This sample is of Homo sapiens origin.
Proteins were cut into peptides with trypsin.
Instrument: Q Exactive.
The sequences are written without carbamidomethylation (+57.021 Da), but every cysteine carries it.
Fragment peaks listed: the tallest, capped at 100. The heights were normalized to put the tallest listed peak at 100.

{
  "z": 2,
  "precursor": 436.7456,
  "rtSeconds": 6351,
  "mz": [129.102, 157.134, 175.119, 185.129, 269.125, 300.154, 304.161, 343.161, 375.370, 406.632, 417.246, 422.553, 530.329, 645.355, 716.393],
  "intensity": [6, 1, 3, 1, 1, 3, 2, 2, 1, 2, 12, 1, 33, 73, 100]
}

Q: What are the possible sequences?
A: LNDLIQ[Deamidated]R
Confidence in the match: 99%

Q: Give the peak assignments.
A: {"y1": 175.119, "y2": 304.161, "b3": 343.161, "y3": 417.246, "y4": 530.329, "y5": 645.355}

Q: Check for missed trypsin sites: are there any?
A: Count: 0.

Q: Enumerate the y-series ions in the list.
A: y1, y2, y3, y4 and y5.

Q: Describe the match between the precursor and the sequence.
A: Theory gives m/z 436.7454; the error is then +0.4 ppm.

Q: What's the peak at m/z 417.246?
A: The peak at m/z 417.246 comes from y3, that is, the last 3 residues (IQR), charge 1+.